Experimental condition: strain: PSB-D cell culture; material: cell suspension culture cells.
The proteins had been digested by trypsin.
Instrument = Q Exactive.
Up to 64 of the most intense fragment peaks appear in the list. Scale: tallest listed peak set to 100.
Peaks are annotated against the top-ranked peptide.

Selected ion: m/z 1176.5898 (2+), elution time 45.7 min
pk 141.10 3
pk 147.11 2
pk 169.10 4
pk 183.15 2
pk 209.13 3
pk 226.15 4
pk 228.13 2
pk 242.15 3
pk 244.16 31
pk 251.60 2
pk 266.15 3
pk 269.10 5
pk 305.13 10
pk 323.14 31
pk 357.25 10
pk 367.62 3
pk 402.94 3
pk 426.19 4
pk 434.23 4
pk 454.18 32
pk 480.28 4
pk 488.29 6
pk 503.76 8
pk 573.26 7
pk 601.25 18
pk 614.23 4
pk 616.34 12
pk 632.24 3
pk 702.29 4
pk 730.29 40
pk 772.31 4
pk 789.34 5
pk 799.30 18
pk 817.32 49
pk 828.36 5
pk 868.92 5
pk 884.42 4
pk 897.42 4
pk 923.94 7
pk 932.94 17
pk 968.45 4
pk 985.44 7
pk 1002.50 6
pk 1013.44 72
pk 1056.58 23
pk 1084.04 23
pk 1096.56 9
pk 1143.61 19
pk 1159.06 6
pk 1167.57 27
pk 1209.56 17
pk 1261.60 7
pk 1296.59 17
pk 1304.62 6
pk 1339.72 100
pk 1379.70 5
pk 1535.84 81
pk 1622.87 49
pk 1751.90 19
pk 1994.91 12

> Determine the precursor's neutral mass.
2351.165 Da, found by subtracting 1.00728 from the m/z and multiplying the difference by 2.

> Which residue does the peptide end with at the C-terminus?
K, lysine.

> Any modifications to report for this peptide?
Negative.

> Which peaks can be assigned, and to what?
{"y1": 147.11, "y2": 244.16, "y3": 357.25, "y4": 488.29, "y6": 616.34, "y10": 1056.58, "y11": 1143.61, "y13": 1339.72, "y15": 1535.84, "y16": 1622.87, "y17": 1751.90, "y20(2+)": 1084.04, "b3": 323.14, "b4": 454.18, "b5": 601.25, "b6": 730.29, "b7": 817.32, "b9": 1013.44, "b11": 1209.56, "b12": 1296.59, "b16(2+)": 868.92, "b17(2+)": 897.42, "b18(2+)": 932.94, "y2-H2O": 226.15, "b3-H2O": 305.13, "b7-H2O": 799.30, "b18-H2O(2+)": 923.94, "a4": 426.19, "a5": 573.26, "a6": 702.29, "precursor-H2O(2+)": 1167.57, "internal IGA": 242.15, "internal HM": 269.10, "internal PVPVS": 480.28}

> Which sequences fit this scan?
GQHMFESPVPVSPETIGAMLPK
Probability: 99%

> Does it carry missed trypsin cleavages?
No.

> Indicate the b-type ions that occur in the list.
b3, b4, b5, b6, b7, b9, b11, b12, b16, b17 and b18.

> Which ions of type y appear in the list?
y1, y2, y3, y4, y6, y10, y11, y13, y15, y16, y17 and y20.